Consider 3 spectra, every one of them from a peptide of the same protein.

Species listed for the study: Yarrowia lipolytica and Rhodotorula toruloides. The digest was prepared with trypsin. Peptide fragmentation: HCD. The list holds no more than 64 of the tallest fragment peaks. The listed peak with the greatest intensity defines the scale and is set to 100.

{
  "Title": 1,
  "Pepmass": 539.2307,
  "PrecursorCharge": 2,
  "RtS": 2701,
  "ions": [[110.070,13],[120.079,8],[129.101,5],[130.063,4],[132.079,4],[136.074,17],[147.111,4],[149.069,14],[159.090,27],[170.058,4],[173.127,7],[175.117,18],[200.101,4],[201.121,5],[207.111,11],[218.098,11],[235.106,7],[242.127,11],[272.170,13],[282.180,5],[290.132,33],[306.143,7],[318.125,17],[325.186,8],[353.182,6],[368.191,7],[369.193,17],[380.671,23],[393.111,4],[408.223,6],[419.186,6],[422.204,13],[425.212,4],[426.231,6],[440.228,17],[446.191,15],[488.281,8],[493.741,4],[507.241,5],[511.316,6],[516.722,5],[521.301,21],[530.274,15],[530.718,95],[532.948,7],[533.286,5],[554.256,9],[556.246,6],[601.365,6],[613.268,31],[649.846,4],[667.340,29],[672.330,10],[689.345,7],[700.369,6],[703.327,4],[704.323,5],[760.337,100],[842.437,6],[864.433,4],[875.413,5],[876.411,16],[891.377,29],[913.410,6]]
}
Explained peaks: 175.12 [y1 +R]; 419.19 [y3 +ED]; 556.25 [y4 +H]; 613.27 [y5 +G]; 760.34 [y6 +F]; 380.67 [y6++]; 891.38 [y7 +M]; 446.19 [y7++]; 318.13 [b2 +WM]; 290.13 [a2]; 530.72 [prec-NH3++]; 110.07 [imm. H]; 120.08 [imm. F]; 159.09 [imm. W]
ID: WMFGHEDR
How sure: 0.99
Competing matches: none in contention

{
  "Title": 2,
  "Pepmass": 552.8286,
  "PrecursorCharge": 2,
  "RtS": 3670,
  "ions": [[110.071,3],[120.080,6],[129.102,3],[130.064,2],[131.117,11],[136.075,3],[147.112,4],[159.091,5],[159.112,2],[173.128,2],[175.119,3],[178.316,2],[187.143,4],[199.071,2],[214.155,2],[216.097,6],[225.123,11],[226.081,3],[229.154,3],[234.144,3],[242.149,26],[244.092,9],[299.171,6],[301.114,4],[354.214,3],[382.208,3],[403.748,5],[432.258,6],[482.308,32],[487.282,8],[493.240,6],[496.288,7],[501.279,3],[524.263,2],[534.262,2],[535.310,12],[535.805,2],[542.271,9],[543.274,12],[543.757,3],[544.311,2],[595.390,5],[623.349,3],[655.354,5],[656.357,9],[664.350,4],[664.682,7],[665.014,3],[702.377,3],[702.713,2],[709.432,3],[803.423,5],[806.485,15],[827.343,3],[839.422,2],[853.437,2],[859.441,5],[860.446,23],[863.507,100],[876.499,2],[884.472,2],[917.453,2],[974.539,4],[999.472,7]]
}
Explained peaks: 229.15 [y2 +PL]; 482.31 [y4 +PR]; 595.39 [y5 +L]; 709.43 [y6 +N]; 806.49 [y7 +P]; 403.75 [y7++]; 863.51 [y8 +G]; 432.26 [y8++]; 496.29 [y9++ +Q]; 242.15 [b2 +LQ]; 299.17 [b3 +G]; 623.35 [b6 +PNL]; 876.50 [b8 +PR]; 487.28 [b9++ +P]; 974.54 [y9-NH3]; 225.12 [b2-NH3]; 493.24 [b5-NH3]; 214.16 [a2]; 544.31 [prec-NH3++]; 382.21 [internal GPNL]
ID: LQGPNLPRPL
How sure: 0.99
Competing matches: none in contention

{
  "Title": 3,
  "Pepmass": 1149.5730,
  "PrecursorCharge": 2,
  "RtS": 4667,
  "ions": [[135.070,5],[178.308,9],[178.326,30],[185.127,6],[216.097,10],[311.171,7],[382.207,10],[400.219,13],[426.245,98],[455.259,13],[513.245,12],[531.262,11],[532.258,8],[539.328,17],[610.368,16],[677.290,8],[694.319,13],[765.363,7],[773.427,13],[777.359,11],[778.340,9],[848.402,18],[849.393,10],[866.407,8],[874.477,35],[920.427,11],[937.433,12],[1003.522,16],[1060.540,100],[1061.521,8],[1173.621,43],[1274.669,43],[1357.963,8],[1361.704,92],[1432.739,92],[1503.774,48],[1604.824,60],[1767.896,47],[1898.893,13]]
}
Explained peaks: 426.25 [y4]; 539.33 [y5 +L]; 610.37 [y6 +A]; 773.43 [y7 +Y]; 874.48 [y8 +T]; 1003.52 [y9 +E]; 1060.54 [y10 +G]; 1173.62 [y11 +L]; 1274.67 [y12 +T]; 1361.70 [y13 +S]; 1432.74 [y14 +A]; 1503.77 [y15 +A]; 1604.82 [y16 +T]; 1767.90 [y17 +Y]; 185.13 [b2 +AL]; 400.22 [b4 +NT]; 531.26 [b5 +M]; 694.32 [b6 +Y]; 866.41 [b8 +TA]; 937.43 [b9 +A]; 382.21 [b4-H2O]; 513.25 [b5-H2O]; 677.29 [b6-NH3]; 777.36 [b7-H2O]; 778.34 [b7-NH3]; 848.40 [b8-H2O]; 920.43 [b9-NH3]; 216.10 [internal NT]
ID: ALNTMYTAASTLGETYALPGPR
How sure: 0.99
Competing matches: none in contention

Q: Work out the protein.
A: RHTO0S07e03070g1_1 (FGENESH: predicted gene_7.72, A0A061B724, Rhodotorula toruloides).

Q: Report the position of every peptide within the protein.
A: WMFGHEDR (206-213), ALNTMYTAASTLGETYALPGPR (245-266), LQGPNLPRPL (285-294).

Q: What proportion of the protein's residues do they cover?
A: Sequence coverage is 11% (40 of 379 residues).